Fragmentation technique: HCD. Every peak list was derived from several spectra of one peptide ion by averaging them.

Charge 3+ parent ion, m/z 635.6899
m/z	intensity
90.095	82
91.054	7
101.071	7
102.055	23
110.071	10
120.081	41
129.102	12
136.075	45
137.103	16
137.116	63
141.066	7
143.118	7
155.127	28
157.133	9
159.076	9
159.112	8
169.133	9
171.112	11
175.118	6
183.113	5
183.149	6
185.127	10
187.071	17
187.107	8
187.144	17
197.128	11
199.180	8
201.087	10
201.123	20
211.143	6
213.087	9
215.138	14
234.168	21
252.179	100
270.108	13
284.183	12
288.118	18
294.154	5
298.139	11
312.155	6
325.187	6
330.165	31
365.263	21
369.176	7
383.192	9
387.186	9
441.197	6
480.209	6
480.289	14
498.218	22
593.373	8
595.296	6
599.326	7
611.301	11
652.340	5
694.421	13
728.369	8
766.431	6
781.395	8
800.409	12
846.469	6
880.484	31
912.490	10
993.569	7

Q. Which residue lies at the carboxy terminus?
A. K = lysine.

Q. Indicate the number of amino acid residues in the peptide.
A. The peptide has 17 residues.

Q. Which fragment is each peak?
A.
- 252.179: y2
- 137.116: y1-H2O
- 120.081: Imm-F
- 330.165: int TLD
- 880.484: y8
- 155.127: y1
- 102.055: Imm-E
- 365.263: y3
- 234.168: y2-H2O
- 288.118: int GET
- 480.289: y4
- 270.108: int GET-H2O
- 694.421: y6
- 284.183: b2
- 912.490: b8
- 387.186: int SVEA
- 728.369: b6
- 593.373: y5
- 781.395: b7-H2O
- 993.569: y9
- 599.326: b5
- 312.155: int TLD-H2O

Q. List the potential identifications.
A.
#1 FK[+8.0142]ESVEAILGETLDLPK[+8.0142], 0.99

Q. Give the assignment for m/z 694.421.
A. The annotation at m/z 694.421 is y6, which stands for the last 6 residues (TLDLPK), charge 1+.